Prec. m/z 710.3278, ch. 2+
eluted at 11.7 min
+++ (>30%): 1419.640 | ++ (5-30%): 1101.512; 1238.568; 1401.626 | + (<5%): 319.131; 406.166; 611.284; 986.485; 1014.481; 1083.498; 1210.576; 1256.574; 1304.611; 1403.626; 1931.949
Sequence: DSELQREGVSHY (prob. 0.90)
Mods: none; Chemical formula: C59H90N18O23; Error: -1.1 ppm; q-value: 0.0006; Source protein: GPI-anchor transamidase component PIGT (PIGT, Q969N2)
Peaks accounted for: 319.131 -> y_2, 406.166 -> y_3, 611.284 -> b_11-NH3(2+), 986.485 -> a_9, 1014.481 -> b_9, 1083.498 -> b_10-H2O, 1101.512 -> b_10, 1210.576 -> a_11, 1238.568 -> b_11, 1304.611 -> y_11, 1419.640 -> parent

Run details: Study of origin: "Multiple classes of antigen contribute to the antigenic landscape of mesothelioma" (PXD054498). Source species: Homo sapiens. Conditions of this sample: material: pleural effusion cells; clinical group: epithelioid malignant pleural mesothelioma; extract: HLA class I peptides (W6/32 immunoprecipitation). The peptides were analyzed without enzymatic digestion. Instrument used: Bruker Daltonics timsTOF series.